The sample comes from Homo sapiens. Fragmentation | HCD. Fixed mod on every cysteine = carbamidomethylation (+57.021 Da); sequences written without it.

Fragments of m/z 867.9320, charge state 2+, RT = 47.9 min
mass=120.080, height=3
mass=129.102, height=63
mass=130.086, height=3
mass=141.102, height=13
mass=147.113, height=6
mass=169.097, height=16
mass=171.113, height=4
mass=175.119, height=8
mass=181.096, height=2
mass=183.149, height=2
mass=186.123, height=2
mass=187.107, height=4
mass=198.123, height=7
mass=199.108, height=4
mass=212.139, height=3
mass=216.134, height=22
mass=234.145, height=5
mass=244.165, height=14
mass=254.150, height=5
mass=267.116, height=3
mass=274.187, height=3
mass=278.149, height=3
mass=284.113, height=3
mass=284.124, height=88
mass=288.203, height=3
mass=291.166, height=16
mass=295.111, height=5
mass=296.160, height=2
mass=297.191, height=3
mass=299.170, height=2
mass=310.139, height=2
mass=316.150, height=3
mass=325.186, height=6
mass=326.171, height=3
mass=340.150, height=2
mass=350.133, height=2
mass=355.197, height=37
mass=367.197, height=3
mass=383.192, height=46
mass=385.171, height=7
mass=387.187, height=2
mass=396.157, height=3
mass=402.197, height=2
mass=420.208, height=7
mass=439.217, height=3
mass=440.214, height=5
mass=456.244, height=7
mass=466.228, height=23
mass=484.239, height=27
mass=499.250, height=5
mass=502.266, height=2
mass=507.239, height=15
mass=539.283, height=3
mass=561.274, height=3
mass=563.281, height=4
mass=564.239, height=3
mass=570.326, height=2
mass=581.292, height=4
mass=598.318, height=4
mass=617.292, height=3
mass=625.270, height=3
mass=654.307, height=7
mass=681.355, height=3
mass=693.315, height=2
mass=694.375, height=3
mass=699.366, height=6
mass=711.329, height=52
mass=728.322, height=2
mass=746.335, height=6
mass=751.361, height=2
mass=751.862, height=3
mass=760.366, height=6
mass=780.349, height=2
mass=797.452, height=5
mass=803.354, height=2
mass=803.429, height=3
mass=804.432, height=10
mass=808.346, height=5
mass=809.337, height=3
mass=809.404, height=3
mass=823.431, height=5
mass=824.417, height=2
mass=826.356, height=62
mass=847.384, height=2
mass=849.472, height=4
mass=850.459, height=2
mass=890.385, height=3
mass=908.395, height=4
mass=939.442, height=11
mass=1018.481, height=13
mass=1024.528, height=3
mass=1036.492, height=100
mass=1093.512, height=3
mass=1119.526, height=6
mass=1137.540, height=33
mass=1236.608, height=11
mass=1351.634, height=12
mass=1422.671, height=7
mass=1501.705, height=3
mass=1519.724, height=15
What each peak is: 120.080 = imm(F), 129.102 = y1-H2O, 130.086 = y1-NH3, 141.102 = internal PA-CO, 147.113 = y1, 169.097 = internal PA, 198.123 = b2-H2O, 199.108 = b2-NH3, 216.134 = b2, 234.145 = y2, 284.124 = internal PAD, 291.166 = y3, 296.160 = b3-NH3, 297.191 = internal KPA, 316.150 = internal DVT, 326.171 = internal PLN(deam), 367.197 = b4-NH3, 383.192 = internal PADV, 387.187 = internal ADVT, 402.197 = y4-H2O, 420.208 = y4, 484.239 = internal PADVT, 499.250 = b5, 507.239 = y5, 570.326 = a6, 581.292 = b6-NH3, 598.318 = b6, 617.292 = internal PLN(deam)GFS, 654.307 = y6, 681.355 = b7-H2O, 693.315 = y7-H2O, 699.366 = b7, 711.329 = y7, 751.361 = b15++, 751.862 = b15++ isotope, 760.366 = y15++, 808.346 = y8-H2O, 809.337 = y8-NH3, 824.417 = y16++, 826.356 = y8, 939.442 = y9, 1018.481 = y10-H2O, 1024.528 = b10, 1036.492 = y10, 1119.526 = y11-H2O, 1137.540 = y11, 1236.608 = y12, 1351.634 = y13, 1422.671 = y14, 1501.705 = b15, 1519.724 = y15
Possible identities: {"SKPADVTPLN(deam)GFSEGSK": "99%"}
Calculated monoisotopic mass: 1733.8472 Da
Precursor mass error: +1.3 ppm
Share of listed intensity explained: 76%
Source protein: Microtubule-associated protein 1B (MAP1B, P46821)
Residues whose order the peaks leave open: none